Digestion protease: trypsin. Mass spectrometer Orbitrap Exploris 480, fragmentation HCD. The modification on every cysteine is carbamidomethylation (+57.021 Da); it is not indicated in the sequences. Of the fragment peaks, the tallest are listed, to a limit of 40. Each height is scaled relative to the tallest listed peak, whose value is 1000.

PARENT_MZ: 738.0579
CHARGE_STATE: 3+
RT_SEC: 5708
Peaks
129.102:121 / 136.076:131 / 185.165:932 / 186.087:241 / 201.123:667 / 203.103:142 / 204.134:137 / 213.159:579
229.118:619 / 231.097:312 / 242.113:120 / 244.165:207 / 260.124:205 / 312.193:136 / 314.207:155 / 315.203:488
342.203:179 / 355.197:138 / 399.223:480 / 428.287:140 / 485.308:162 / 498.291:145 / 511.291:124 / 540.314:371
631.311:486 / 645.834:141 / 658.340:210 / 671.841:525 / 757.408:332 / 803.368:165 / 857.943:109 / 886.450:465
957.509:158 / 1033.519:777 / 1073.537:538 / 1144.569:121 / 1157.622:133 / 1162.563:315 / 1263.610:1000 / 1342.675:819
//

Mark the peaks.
{"244.17": "y(2) +PK", "315.20": "y(3) +A", "540.31": "y(5) +PQ", "1073.54": "y(10)", "1144.57": "y(11) +A", "1342.68": "y(13) +PT", "671.84": "y(13)++", "857.94": "y(17)++", "229.12": "b(2) +DI", "342.20": "b(3) +L", "399.22": "b(4) +G", "498.29": "b(5) +V", "757.41": "b(8) +SAT", "129.10": "y(1)-H2O", "201.12": "a(2)", "314.21": "a(3)", "242.11": "internal SAT-H2O", "260.12": "internal SAT", "312.19": "internal TIP"}

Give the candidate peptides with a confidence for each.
{"DILGVSATIPTAPSPHDPQAPK": 0.99}
Probable second peptide in the scan: LVTEFEVDDLPAK (2+, m/z 738.39): b(2) 213.16, y(4) 428.29, y(6) 658.34, y(8) 886.45, y(9) 1033.52, y(10) 1162.56, y(11) 1263.61